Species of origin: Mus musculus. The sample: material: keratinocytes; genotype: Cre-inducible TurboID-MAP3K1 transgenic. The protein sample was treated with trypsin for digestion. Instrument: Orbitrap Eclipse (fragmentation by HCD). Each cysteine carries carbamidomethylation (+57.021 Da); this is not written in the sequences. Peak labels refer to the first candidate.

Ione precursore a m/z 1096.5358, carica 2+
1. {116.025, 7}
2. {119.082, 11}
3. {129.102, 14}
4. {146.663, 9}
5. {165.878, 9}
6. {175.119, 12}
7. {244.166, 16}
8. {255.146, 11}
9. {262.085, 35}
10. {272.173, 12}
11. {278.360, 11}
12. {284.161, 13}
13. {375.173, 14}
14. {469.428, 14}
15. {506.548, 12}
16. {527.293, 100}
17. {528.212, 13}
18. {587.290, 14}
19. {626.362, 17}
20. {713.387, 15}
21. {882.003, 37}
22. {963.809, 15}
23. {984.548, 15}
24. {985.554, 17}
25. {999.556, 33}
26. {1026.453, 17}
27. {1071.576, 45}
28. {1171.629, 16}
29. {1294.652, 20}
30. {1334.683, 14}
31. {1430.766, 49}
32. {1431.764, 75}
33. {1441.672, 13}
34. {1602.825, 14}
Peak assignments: y1 (175.119); y2 (272.173); y5 (527.293); y6 (626.362); y7 (713.387); y10 (984.548); y11 (1071.576); y14 (1430.766); b2 (262.085); b3 (375.173); y2-NH3 (255.146); internal-SVP (284.161); y10 isotope (985.554); y14 isotope (1431.764)
Best candidate: TCLSEGNPYVSSALSVPASPR - high
Calculated mass: 2191.0579 Da; Backbone bonds with an ion: 10 of 20; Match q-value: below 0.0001; Protein match: Pleckstrin homology-like domain family B member 2 (Phldb2, Q8K1N2)